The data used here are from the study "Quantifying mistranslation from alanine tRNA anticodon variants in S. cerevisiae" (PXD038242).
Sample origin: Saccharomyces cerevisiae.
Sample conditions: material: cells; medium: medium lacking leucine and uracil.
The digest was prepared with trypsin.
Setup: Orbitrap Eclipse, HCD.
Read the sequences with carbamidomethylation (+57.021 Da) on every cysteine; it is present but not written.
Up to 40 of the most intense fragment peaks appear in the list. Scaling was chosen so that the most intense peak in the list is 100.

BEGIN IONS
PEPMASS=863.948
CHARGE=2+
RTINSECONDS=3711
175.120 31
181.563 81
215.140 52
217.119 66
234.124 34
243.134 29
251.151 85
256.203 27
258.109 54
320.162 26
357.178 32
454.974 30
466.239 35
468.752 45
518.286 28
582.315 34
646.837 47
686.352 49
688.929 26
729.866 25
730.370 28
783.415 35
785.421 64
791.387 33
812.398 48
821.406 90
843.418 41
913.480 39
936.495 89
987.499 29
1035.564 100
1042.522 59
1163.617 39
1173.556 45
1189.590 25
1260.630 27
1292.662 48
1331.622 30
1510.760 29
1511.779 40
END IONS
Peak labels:
| m/z | ion |
|---|---|
| 217.119 | y2 +TP |
| 791.387 | y7 |
| 251.151 | b2 +LH |
| 936.495 | b8 |
| 468.752 | b8 2+ |
| 1035.564 | b9 +V |
| 518.286 | b9 2+ |
| 1163.617 | b10 +Q |
| 582.315 | b10 2+ |
| 1292.662 | b11 +E |
| 646.837 | b11 2+ |
| 1510.760 | b13 +FA |
| 729.866 | y13-H2O 2+ |
| 320.162 | int FAT |
| 357.178 | int VQE |
| 686.352 | int PPSYAK(ac) |
| 730.370 | y13-H2O 2+ M+1 |
Match: LHPPSYAK(ac)VQEFATP
How sure: 90%
Formula: C81H119N19O23
Calculated mass: 1725.8726 Da
Bonds covered: 6 of 14
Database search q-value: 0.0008
Protein's organism: Saccharomyces cerevisiae
Precursor neutral mass: 1725.881 Da
Residues the ladder does not order: L1-H2, P3-K8, F12-A13, T14-P15